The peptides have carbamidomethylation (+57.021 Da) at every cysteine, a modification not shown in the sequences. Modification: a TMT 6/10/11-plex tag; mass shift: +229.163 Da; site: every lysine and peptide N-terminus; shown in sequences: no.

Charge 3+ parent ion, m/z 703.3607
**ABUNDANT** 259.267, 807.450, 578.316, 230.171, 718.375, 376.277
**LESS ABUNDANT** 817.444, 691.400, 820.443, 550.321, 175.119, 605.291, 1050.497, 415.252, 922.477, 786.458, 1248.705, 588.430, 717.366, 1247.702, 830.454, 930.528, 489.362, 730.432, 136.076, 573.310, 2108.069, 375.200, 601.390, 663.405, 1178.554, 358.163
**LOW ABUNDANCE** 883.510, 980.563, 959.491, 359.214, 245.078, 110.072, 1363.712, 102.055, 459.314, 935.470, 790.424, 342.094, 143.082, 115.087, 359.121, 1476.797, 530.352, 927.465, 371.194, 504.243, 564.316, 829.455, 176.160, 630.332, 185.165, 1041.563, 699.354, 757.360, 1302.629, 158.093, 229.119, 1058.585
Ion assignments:
* 175.119 = y1
* 564.316 = y4
* 807.450 = y6
* 359.214 = b1
* 573.310 = b3
* 630.332 = b4
* 717.366 = b5
* 830.454 = b6
* 959.491 = b7
* 158.093 = y1-NH3
* 790.424 = y6-NH3
* 699.354 = b5-H2O
* 102.055 = immonium E
* 230.171 = cleaved tag
Proposed sequence: EVDGSIELDNSREFLR (moderate); or EVDGSIELNDSREFLR (very weak)
Probable second peptide in the scan: GAGYIENDQLVLTEAER (3+, m/z 703.03): y3 375.200, b3 415.252, y4 504.243, b4 578.316, y5 605.291, b5 691.400, y6 718.375, y7 817.444, b6 820.443, y8 930.528, y9 1058.585

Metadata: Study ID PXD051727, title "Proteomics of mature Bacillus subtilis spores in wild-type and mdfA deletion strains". Source species: Bacillus subtilis PY79. Cleaved with trypsin. The experiment used Orbitrap Fusion as its mass spectrometer.